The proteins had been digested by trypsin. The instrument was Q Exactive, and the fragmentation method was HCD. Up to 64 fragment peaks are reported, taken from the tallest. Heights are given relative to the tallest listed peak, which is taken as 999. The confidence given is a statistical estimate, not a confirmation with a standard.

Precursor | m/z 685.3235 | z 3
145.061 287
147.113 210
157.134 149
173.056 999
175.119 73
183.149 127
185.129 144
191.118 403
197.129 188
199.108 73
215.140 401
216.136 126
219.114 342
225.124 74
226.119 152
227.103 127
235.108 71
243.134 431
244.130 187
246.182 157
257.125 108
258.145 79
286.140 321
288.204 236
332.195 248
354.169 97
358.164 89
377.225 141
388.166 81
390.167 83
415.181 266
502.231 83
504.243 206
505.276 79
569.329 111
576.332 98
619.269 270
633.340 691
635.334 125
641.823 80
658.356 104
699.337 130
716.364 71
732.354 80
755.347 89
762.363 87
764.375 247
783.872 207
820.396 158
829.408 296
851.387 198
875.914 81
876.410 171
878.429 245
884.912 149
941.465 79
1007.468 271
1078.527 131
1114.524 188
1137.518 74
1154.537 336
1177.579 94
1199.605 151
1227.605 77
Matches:
* (carb)-EIELEDKFENMGAQMVK | 90%
Chemical formula: C87H140N22O31S2
Matched intensity: 59%
Bonds covered: 14 of 16
Residues whose order the peaks leave open: L4-E5, G12-A13
Labelled peaks:
145.061 287 a1
147.113 210 y1
157.134 149 ?
173.056 999 b1
175.119 73 ?
183.149 127 ?
185.129 144 ?
191.118 403 ?
197.129 188 ?
199.108 73 ?
215.140 401 int. IE-CO
216.136 126 int. DK-CO
219.114 342 ?
225.124 74 int. IE-H2O
226.119 152 ?
227.103 127 ?
235.108 71 ?
243.134 431 int. IE
244.130 187 int. DK
246.182 157 y2
257.125 108 int. GAQ
258.145 79 a2
286.140 321 b2
288.204 236 ?
332.195 248 ?
354.169 97 ?
358.164 89 int. LED
377.225 141 y3
388.166 81 int. MGAQ
390.167 83 ?
415.181 266 b3
502.231 83 ?
504.243 206 y9++
505.276 79 y4
569.329 111 ?
576.332 98 ?
619.269 270 ?
633.340 691 y6
635.334 125 ?
641.823 80 y11++
658.356 104 ?
699.337 130 y12++
716.364 71 ?
732.354 80 ?
755.347 89 y13-NH3++
762.363 87 ?
764.375 247 y7
783.872 207 ?
820.396 158 y14++
829.408 296 ?
851.387 198 ?
875.914 81 y15-H2O++
876.410 171 y15-NH3++
878.429 245 y8
884.912 149 y15++
941.465 79 y16++
1007.468 271 y9
1078.527 131 ?
1114.524 188 ?
1137.518 74 y10-NH3
1154.537 336 y10
1177.579 94 ?
1199.605 151 ?
1227.605 77 ?